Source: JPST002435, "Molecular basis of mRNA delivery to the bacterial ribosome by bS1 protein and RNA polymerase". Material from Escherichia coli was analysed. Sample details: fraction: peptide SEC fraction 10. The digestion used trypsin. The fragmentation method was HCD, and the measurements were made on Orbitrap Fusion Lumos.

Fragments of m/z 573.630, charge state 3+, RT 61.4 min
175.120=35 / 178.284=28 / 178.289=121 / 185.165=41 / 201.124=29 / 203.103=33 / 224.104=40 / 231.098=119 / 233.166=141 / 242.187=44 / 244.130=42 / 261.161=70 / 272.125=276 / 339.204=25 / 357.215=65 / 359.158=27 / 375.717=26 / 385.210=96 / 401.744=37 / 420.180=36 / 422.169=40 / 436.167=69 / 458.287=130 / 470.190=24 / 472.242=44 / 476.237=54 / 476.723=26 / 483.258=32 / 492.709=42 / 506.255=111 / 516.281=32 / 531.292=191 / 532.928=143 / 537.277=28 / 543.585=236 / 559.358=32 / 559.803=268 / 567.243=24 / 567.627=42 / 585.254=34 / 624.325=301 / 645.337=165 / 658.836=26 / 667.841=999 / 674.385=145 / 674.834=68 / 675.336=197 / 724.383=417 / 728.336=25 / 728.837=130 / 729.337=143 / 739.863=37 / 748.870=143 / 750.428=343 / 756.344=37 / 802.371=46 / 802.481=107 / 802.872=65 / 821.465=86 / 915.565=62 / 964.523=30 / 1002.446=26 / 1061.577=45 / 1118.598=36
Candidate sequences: no peptide assigned
Neutral mass: 1717.868 Da